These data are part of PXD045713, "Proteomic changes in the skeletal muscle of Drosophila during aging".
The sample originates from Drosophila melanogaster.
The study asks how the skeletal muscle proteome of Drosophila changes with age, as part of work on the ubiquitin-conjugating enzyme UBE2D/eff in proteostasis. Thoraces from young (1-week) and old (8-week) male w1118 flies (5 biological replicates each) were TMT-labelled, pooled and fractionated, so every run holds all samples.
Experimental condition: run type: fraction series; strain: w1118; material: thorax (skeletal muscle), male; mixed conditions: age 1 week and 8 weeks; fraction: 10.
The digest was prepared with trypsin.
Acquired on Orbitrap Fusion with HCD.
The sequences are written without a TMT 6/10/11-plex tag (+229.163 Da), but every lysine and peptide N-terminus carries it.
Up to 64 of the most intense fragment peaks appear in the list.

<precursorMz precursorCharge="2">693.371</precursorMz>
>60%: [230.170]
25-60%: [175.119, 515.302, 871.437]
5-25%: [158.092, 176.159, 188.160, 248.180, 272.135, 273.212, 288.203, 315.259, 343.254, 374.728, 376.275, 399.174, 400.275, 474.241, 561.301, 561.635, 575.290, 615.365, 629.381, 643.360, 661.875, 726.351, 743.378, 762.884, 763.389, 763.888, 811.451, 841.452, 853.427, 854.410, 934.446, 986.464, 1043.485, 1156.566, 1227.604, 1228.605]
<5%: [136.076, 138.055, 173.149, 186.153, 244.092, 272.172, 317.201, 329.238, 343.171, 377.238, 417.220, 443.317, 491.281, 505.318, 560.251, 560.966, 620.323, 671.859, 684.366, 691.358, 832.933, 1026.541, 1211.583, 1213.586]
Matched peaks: y1-NH3 (158.092) | y1 (175.119) | cleaved tag (230.170) | int DQ (244.092) | y3-NH3 (272.135) | a1 (315.259) | y4-NH3 (343.171) | b1 (343.254) | b2 (400.275) | y5 (417.220) | y6 (474.241) | b3 (515.302) | y7 (575.290) | a4 (615.365) | b4 (643.360) | precursor-H2O++ (684.366) | y9-NH3 (726.351) | y9 (743.378) | b6 (811.451) | y10-H2O (853.427) | y10-NH3 (854.410) | y10 (871.437) | y11 (986.464) | b9 (1026.541) | y12 (1043.485)
Putative peptide: IGDQPATGGAGGR - near certain
PTMs: only the fixed ones | Chemical formula: C54[13C]4H97N18[15N]O20 | Calculated mass: 1384.7262 Da | Measured neutral mass: 1384.727 Da | Order taken from the database: P5-A6, A10-G12